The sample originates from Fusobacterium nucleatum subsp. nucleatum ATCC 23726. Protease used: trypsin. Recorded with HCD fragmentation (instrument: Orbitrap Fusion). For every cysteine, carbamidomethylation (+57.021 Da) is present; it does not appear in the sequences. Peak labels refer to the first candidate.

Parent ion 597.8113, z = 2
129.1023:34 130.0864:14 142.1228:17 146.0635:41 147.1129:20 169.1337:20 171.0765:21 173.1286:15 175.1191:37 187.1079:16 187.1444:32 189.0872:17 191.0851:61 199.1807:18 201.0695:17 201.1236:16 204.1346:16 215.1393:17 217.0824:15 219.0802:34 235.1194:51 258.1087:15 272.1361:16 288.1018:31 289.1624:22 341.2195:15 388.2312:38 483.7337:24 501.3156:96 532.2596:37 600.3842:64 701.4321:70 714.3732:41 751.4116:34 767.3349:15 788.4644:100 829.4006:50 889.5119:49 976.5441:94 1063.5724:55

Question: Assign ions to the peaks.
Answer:
internal ST-H2O 171.0765
internal TV-CO 173.1286
y1 175.1191
internal ST 189.0872
a2 191.0851
b2-H2O 201.0695
internal TV 201.1236
b2 219.0802
y2-NH3 272.1361
b3-H2O 288.1018
y2 289.1624
y3 388.2312
y4 501.3156
y5 600.3842
y6 701.4321
y7 788.4644
y8 889.5119
y9 976.5441
y10 1063.5724

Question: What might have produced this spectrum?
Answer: MSSTSTVIVNR, 99%

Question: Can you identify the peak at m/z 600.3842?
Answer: Ion: y5. m/z: 600.3842. Corresponds to the last 5 residues (VIVNR), charge 1+.